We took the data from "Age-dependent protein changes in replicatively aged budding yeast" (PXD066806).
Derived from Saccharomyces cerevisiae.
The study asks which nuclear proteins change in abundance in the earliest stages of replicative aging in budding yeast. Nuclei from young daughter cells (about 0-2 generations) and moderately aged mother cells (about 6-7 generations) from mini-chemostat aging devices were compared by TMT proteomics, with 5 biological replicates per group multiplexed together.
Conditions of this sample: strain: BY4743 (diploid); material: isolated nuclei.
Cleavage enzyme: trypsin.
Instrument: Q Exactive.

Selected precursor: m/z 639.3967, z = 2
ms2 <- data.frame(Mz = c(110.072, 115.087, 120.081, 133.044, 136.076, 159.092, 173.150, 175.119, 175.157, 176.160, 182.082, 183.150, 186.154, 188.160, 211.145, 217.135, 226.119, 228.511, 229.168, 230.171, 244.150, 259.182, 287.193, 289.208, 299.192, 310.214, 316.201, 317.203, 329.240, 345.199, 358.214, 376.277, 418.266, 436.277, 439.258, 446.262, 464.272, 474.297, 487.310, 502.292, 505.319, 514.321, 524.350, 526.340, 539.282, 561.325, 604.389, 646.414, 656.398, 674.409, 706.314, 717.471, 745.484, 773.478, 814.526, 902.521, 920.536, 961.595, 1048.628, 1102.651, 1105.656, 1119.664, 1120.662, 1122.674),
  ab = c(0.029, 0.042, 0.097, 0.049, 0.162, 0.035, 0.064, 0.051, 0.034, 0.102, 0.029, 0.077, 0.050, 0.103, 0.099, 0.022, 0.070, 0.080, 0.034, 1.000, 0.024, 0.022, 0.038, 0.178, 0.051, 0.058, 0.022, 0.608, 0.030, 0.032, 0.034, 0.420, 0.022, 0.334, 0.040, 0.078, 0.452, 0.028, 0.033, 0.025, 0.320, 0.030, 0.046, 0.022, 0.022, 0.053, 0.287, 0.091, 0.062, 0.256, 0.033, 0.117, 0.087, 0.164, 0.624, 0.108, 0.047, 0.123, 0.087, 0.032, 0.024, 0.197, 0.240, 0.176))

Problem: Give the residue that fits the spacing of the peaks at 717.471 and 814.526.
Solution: The interval measures 97.055 and matches proline (P), residue mass 97.053.

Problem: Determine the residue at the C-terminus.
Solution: Lysine, i.e. K.

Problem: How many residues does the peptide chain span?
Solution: It has 7 residues.

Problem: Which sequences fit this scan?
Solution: [TMT6plex]-SFPLVEK[TMT6plex] (99%)

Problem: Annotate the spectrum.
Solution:
m/z 376.277: y1
m/z 505.319: y2
m/z 604.389: y3
m/z 717.471: y4
m/z 814.526: y5
m/z 961.595: y6
m/z 317.203: b1
m/z 464.272: b2
m/z 561.325: b3
m/z 674.409: b4
m/z 773.478: b5
m/z 902.521: b6
m/z 487.310: y2-H2O
m/z 446.262: b2-H2O
m/z 656.398: b4-H2O
m/z 289.208: a1
m/z 436.277: a2
m/z 646.414: a4
m/z 745.484: a5
m/z 183.150: int(PL-CO)
m/z 211.145: int(PL)
m/z 310.214: int(PLV)
m/z 358.214: int(FPL)
m/z 439.258: int(PLVE)
m/z 120.081: imm(F)
m/z 230.171: cleaved tag

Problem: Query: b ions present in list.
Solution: b1, b2, b3, b4, b5 and b6.